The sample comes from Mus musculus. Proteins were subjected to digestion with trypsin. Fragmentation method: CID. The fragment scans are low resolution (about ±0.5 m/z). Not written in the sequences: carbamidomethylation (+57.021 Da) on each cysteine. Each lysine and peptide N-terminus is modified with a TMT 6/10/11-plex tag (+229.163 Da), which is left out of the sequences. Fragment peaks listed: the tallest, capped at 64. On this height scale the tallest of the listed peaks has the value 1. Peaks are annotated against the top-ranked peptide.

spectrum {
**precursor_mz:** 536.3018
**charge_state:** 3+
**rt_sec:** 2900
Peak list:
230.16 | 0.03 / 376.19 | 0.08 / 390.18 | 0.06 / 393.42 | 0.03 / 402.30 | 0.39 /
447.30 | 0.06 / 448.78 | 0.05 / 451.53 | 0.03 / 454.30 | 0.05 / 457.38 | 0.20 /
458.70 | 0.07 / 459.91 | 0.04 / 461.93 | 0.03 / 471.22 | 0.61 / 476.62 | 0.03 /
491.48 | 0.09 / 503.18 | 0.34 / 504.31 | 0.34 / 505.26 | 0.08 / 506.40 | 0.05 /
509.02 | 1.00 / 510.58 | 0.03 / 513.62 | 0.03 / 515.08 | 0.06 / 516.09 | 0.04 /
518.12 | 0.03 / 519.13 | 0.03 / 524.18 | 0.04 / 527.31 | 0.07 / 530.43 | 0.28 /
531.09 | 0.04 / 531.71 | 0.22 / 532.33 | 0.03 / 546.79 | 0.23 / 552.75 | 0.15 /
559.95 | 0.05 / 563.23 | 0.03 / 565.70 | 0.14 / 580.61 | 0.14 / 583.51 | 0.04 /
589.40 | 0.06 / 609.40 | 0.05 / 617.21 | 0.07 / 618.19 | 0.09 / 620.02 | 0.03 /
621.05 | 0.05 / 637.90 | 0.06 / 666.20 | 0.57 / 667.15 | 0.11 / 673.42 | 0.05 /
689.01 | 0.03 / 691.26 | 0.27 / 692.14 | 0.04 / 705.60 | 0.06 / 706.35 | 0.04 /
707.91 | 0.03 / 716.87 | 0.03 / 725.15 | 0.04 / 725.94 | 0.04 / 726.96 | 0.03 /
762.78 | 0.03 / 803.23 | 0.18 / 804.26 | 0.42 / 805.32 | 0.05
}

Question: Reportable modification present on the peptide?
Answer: No, there is none to report.

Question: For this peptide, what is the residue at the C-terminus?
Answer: Arginine (R)

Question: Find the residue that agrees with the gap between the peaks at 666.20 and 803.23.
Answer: Observed 137.03, residue mass 137.06, matched to histidine (H).

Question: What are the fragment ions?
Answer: 390.18 y3 | 503.18 y4 | 666.20 y5 | 803.23 y6 | 402.30 y6(2+) | 458.70 y7(2+) | 563.23 b3 | 691.26 b4 | 804.26 b5 | 471.22 b6(2+) | 552.75 b7(2+) | 530.43 prec-18(3+) | 667.15 y5+i | 692.14 b4+i | 805.32 b5+i

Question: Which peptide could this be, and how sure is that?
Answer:
1. YLGQLHYLQSR | 99%

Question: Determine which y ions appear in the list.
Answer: y3, y4, y5, y6 and y7.

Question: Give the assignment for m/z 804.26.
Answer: m/z 804.26: b5, the first 5 residues (YLGQL), charge 1+.

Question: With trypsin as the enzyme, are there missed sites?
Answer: It has none.

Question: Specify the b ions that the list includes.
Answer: b3, b4, b5, b6 and b7.